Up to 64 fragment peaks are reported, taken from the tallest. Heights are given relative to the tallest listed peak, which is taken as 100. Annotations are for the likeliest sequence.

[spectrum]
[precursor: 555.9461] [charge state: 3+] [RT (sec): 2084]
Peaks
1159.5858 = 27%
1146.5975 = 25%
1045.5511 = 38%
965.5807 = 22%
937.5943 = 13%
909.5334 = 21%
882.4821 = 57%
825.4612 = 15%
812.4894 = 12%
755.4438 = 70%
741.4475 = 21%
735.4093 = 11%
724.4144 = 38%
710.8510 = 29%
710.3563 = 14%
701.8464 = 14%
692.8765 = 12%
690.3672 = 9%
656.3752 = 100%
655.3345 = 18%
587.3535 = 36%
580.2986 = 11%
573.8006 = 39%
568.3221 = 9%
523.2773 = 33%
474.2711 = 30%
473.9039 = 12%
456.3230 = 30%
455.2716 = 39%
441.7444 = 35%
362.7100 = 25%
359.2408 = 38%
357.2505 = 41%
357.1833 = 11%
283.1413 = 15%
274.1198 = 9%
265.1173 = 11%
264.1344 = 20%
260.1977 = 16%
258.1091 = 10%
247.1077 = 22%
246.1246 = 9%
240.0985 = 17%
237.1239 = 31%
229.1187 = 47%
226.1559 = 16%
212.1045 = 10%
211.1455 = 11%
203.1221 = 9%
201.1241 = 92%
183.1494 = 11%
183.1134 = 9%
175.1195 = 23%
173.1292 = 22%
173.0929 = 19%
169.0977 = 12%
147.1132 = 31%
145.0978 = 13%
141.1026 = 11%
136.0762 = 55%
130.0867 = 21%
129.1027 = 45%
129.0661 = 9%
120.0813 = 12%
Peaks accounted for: 136.0762 immonium Y, 175.1195 y_1, 201.1241 a_2, 229.1187 b_2, 237.1239 internal YT-CO, 240.0985 internal EQ-H2O, 247.1077 internal YT-H2O, 258.1091 internal EQ, 265.1173 internal YT, 357.1833 b_3, 359.2408 y_3, 362.7100 y_6++, 441.7444 y_8++, 474.2711 y_4, 523.2773 y_9++, 573.8006 y_10++, 587.3535 y_5, 655.3345 y_11++, 701.8464 b_12-H2O++, 710.3563 y_12-H2O++, 710.8510 b_12++, 724.4144 y_6, 825.4612 y_7, 882.4821 y_8, 1045.5511 y_9, 1146.5975 y_10
Candidates:
* VEQYTYGTHLDIAR (prob. 0.99)
Precursor mass error: +0.4 ppm
Share of listed intensity explained: 50%
Cleavages seen: 12 of 13
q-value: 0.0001
Observed mass: 1664.816 Da

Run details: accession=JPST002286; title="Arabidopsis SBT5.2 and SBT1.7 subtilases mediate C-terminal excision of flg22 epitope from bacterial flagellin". Experimental condition: organism: Arabidopsis thaliana; strain: Columbia; material: submerged culture medium; genotype: wild type; medium: B5 liquid medium with 1% sucrose; extract: Lys-C/trypsin digest. The proteins were cleaved with trypsin. These are HCD spectra acquired on Q Exactive.